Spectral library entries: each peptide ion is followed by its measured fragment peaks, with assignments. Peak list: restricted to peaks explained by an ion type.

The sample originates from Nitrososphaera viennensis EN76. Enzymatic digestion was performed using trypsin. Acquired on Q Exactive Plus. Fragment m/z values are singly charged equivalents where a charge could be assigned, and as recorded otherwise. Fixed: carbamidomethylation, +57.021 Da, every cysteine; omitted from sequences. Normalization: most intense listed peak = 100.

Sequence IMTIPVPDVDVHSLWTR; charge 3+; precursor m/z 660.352
169.1335;44.85 = PV-CO internal
175.1186;1.96 = y1+
187.1442;8.94 = TI-CO internal
197.1288;9.59 = PV internal
213.0865;6.25 = PD internal
215.0851;3.04 = MT-H2O internal
215.1397;2.55 = TI internal
217.1368;23.78 = a2+
233.0953;3.30 = MT internal
245.1316;16.81 = b2+
310.2131;1.06 = IPV internal
312.1554;4.60 = VPD internal
328.1688;31.67 = b3-H2O+
346.1790;19.64 = b3+
427.1822;9.61 = PDVD internal
441.2494;1.51 = b4-H2O+
526.2513;3.14 = PDVDV internal
662.3608;8.79 = y5+
712.3685;1.31 = y12++
799.4208;15.14 = y6+
898.4890;6.62 = y7+
1013.5110;6.04 = y8+
1112.5780;8.00 = y9+
1227.6111;1.86 = y10+
1306.6589;1.26 = y11-H2O+
1324.6650;100.00 = y11+
1520.7747;2.46 = y13+
Posterior probability: 99%

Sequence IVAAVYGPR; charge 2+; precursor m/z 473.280
70.0659;2.49 = imm(P)
72.0815;31.32 = imm(V)
86.0970;100.00 = imm(L/I)
185.1649;72.22 = a2+
213.1602;24.01 = b2+
242.1498;5.00 = VAA internal
329.1942;3.16 = y3+
492.2582;11.04 = y4+
591.3259;4.95 = y5+
662.3602;4.51 = y6+
733.4011;70.26 = y7+
832.4637;3.85 = y8+
Posterior probability: 99%